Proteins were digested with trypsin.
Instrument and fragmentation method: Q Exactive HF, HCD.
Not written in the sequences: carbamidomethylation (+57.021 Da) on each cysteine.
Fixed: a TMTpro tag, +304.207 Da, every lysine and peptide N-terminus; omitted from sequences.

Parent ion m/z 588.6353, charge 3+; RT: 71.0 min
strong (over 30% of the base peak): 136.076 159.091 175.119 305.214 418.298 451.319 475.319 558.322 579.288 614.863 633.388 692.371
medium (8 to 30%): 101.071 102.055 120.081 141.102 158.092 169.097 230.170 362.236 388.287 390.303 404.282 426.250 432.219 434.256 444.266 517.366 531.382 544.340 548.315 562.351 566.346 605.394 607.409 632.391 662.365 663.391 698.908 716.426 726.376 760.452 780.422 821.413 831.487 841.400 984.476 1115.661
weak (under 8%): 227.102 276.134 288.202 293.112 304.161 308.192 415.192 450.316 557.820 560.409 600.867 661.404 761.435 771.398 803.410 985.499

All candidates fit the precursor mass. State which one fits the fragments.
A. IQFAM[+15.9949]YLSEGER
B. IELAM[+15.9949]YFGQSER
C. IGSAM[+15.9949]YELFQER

C

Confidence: 99%
Annotation:
136.076  imm Y
633.388  b4
475.319  b2
418.298  b1
692.371  y5
305.214  whole tag
579.288  y4
175.119  y1
562.351  b3
120.081  imm F
780.422  b5
821.413  y6
390.303  a1
984.476  y7
544.340  b3-H2O
102.055  imm E
432.219  y3
605.394  a4
101.071  imm Q
158.092  y1-NH3
716.426  b5-CH4SO
304.161  y2
293.112  internal YE
276.134  internal FQ
803.410  y6-H2O
415.192  y3-NH3